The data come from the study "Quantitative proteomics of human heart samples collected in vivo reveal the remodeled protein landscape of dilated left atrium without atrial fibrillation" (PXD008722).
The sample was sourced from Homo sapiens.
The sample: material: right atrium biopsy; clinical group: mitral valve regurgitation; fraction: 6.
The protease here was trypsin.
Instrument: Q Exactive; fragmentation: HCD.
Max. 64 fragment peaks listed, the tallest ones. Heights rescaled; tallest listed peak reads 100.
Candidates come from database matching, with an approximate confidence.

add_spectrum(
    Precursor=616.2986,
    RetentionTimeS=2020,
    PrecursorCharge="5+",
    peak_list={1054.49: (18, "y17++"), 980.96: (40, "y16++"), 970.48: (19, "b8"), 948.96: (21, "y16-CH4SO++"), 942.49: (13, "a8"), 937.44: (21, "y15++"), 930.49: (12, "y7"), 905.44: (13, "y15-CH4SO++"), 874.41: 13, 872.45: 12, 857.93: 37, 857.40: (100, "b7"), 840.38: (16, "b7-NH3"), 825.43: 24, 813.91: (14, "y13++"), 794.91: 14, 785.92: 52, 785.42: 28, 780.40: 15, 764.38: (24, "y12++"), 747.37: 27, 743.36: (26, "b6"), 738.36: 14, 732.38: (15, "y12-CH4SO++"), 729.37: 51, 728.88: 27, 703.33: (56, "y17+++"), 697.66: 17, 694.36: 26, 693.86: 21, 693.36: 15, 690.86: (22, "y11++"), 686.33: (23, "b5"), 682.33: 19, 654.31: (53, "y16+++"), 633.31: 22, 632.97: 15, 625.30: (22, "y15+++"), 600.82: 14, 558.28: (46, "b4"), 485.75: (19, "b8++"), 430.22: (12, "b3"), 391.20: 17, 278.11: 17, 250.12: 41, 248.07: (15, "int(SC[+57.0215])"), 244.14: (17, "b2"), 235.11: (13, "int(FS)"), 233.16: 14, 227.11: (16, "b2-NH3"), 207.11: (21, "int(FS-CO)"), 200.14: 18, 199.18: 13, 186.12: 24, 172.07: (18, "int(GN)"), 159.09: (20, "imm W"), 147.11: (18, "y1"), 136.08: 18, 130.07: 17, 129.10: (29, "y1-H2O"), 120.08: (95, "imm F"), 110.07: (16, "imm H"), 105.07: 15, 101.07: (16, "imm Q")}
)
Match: SRWQQGNIFSC[+57.0215]SVM[+15.9949]HEALHNRFTQK
Conf.: 0.99
Runners-up: none
Theoretical neutral mass: 3076.4508 Da; Explained intensity: 58%; Backbone bonds with an ion: 14 of 24; Organism: Homo sapiens; Observed mass: 3076.457 Da; Residues the ladder does not order: S1-R2, C11-S12, H15-L18, H19-Q24